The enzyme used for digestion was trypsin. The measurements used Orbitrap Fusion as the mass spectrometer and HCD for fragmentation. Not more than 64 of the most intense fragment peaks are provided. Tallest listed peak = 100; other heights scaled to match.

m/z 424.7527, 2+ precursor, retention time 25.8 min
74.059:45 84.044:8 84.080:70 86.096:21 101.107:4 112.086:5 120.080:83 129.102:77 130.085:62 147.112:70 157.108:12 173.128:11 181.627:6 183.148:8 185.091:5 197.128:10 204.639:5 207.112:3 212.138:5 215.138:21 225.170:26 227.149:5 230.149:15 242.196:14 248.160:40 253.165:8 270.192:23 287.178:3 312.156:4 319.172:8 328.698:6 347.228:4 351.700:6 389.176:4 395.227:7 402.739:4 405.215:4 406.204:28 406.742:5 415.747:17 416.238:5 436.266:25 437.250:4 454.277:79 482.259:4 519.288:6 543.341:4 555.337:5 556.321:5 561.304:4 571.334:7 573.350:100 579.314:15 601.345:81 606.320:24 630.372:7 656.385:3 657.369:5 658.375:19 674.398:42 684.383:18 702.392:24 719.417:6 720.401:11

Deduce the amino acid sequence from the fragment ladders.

For the precursor at m/z 424.7527 in charge state 2+, the neutral mass is 847.491 Da.

y ions read from the C-terminal end; the starting point is water plus a proton (19.018):
y1 147.112: +128.094 = K
y2 248.160: +101.048 = T
y3 395.227: +147.067 = F
y4 482.259: +87.032 = S
y5 579.314: +97.055 = P
Difference between MH+ and the last y ion: 269.18 = perhaps L/I + R (order unknown)

b series, N-terminal end first, starting from the mass of a proton (1.007):
b2 270.192: +269.185 = perhaps L/I + R (order unknown)
b4 454.277: +184.085 = perhaps P + S (order unknown)
b5 601.345: +147.068 = F
b6 702.392: +101.047 = T
Step from the last b ion to MH+ less water: 128.10 = K

That gives [gap 269.185]PSFTK; these steps do not settle the rest.

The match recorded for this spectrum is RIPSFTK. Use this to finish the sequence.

- RI: calculated 269.185, observed 269.185
Peptide mass: 847.492 Da (calculated).

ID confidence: secure, 98%
Peak assignments:
147.112 → y1 +K
248.160 → y2 +T
395.227 → y3 +F
482.259 → y4 +S
579.314 → y5 +P
270.192 → b2 +RI
454.277 → b4 +PS
601.345 → b5 +F
702.392 → b6 +T
351.700 → b6^2
129.102 → y1-H2O
130.085 → y1-NH3
230.149 → y2-H2O
561.304 → y5-H2O
253.165 → b2-NH3
436.266 → b4-H2O
437.250 → b4-NH3
684.383 → b6-H2O
242.196 → a2
573.350 → a5
674.398 → a6
415.747 → p-H2O^2
416.238 → p-NH3^2
185.091 → internal PS
74.059 → imm. T
84.080 → imm. K-NH3
86.096 → imm. L/I
101.107 → imm. K
112.086 → imm. R-NH3
120.080 → imm. F